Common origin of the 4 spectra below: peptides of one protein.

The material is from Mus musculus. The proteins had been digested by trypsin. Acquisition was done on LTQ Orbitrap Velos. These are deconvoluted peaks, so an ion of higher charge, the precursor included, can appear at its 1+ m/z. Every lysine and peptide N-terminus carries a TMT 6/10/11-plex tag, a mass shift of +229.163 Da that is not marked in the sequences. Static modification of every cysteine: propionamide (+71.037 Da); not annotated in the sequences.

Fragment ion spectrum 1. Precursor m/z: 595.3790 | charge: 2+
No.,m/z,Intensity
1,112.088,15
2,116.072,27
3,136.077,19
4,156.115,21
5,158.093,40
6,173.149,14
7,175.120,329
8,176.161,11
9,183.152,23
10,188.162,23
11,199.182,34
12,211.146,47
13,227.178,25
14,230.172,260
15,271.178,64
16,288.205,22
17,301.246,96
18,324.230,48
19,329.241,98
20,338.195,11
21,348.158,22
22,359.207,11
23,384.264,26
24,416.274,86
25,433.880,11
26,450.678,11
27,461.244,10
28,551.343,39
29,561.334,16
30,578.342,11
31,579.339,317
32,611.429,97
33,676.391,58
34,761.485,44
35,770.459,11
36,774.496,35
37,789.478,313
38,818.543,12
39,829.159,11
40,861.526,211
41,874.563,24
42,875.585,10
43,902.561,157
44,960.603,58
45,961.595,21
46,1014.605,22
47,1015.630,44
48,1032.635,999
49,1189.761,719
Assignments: y1 at 175.120 | y2 at 288.205 | y5 at 611.429 | y6 at 774.496 | y7 at 861.526 | b1 at 329.241 | b2 at 416.274 | b3 at 579.339 | b4 at 676.391 | b5 at 789.478 | b6 at 902.561 | y1-17 at 158.093 | y2-17 at 271.178 | y3-17 at 384.264 | a1 at 301.246 | a3 at 551.343 | a5 at 761.485 | a6 at 874.563 | prec at 1189.761 | int. PL-28 at 183.152 | int. LL-28 at 199.182 | int. PL at 211.146 | int. LL at 227.178 | int. PLL at 324.230 | int. SYP at 348.158 | int. SYPL at 461.244 | imm. R-17 at 112.088 | imm. Y at 136.077 | whole tag at 230.172
Best match: VSYPLLIR [firm]

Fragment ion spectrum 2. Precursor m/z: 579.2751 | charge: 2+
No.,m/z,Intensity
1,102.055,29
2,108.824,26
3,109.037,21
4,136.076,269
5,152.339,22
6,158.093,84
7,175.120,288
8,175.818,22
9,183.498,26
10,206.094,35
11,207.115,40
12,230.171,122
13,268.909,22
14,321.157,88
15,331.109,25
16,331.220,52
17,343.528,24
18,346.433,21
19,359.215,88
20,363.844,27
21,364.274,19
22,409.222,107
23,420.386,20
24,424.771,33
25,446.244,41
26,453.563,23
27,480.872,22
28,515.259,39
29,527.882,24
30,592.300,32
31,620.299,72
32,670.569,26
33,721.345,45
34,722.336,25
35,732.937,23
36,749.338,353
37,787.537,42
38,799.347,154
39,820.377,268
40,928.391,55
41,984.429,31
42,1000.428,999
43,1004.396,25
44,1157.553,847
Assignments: y1 at 175.120 | y3 at 409.222 | y6 at 799.347 | b1 at 359.215 | b2 at 446.244 | b3 at 620.299 | b4 at 749.338 | b5 at 820.377 | y1-17 at 158.093 | y2-17 at 321.157 | a1 at 331.220 | a3 at 592.300 | a4 at 721.345 | prec at 1157.553 | imm. E at 102.055 | imm. Y at 136.076 | whole tag at 230.171
Best match: ESCEAYR [firm]

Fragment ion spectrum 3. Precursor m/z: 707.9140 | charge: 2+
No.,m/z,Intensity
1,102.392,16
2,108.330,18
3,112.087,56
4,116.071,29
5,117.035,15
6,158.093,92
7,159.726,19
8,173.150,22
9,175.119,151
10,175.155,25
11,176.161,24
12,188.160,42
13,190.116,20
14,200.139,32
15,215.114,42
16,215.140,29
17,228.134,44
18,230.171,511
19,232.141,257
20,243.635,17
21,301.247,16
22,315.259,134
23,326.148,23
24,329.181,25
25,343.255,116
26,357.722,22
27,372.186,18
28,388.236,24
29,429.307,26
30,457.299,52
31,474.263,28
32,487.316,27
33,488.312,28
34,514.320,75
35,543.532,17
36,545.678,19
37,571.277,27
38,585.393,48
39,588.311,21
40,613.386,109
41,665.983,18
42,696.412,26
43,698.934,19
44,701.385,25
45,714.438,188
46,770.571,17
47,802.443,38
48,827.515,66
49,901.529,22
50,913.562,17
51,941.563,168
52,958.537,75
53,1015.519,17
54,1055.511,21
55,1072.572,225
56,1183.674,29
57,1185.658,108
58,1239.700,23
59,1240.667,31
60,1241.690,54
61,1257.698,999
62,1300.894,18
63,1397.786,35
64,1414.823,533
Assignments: y1 at 175.119 | y2 at 232.141 | y4 at 474.263 | y5 at 588.311 | y6 at 701.385 | y7 at 802.443 | y9 at 958.537 | y10 at 1072.572 | b1 at 343.255 | b2 at 457.299 | b3 at 514.320 | b4 at 613.386 | b5 at 714.438 | b6 at 827.515 | b7 at 941.563 | b9 at 1183.674 | y1-17 at 158.093 | y2-17 at 215.114 | y5-17 at 571.277 | a1 at 315.259 | a2 at 429.307 | a4 at 585.393 | prec at 1414.823 | int. TLN at 329.181 | int. NGVT at 372.186 | imm. R-17 at 112.087 | whole tag at 230.171
Best match: LNGVTLNLEGR [firm]

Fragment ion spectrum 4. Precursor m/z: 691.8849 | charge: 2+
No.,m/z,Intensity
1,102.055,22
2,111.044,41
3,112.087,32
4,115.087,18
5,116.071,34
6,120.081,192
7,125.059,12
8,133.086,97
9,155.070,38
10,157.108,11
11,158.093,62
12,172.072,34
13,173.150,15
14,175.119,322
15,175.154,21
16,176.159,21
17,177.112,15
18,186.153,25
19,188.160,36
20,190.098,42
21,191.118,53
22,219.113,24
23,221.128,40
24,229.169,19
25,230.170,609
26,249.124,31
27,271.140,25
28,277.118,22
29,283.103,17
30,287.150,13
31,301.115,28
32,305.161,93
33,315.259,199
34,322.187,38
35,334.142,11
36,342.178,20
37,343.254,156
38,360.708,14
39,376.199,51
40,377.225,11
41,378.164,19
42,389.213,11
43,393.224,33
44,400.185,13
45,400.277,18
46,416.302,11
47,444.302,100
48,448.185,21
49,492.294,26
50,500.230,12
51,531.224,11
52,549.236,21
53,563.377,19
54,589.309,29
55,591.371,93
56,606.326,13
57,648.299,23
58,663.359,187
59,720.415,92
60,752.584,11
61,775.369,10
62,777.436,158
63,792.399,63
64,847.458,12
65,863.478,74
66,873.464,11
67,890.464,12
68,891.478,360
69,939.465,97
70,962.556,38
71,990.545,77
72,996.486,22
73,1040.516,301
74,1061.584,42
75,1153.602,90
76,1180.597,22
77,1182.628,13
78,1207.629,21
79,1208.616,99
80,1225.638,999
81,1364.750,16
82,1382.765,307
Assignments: y1 at 175.119 | y2 at 322.187 | y3 at 393.224 | y4 at 492.294 | y6 at 663.359 | y7 at 792.399 | y8 at 939.465 | y9 at 1040.516 | b1 at 343.254 | b2 at 444.302 | b3 at 591.371 | b4 at 720.415 | b5 at 777.436 | b6 at 891.478 | b7 at 990.545 | b8 at 1061.584 | y1-18 at 157.108 | y1-17 at 158.093 | y2-17 at 305.161 | y3-17 at 376.199 | y5-17 at 589.309 | y7-17 at 775.369 | b6-18 at 873.464 | a1 at 315.259 | a3 at 563.377 | a6 at 863.478 | a7 at 962.556 | prec at 1382.765 | int. GN at 172.072 | int. AF-28 at 191.118 | int. AF at 219.113 | int. TF-28 at 221.128 | int. TF at 249.124 | int. GNV at 271.140 | int. FE at 277.118 | int. EGN-18 at 283.103 | int. EGN at 301.115 | int. FEG at 334.142 | int. GNVA at 342.178 | int. TFE at 378.164 | int. EGNV at 400.185 | int. FEGN at 448.185 | imm. E at 102.055 | imm. R-17 at 112.087 | imm. F at 120.081 | whole tag at 230.170
Best match: ITFEGNVAFR [firm]

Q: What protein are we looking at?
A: Contactin-associated protein 1 (Cntnap1, O54991).

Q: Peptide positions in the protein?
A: ITFEGNVAFR (346-355), VSYPLLIR (471-478), ESCEAYR (584-590), LNGVTLNLEGR (937-947).

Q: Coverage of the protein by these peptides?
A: The sequence coverage is 36 of 1385 residues, equal to 3%.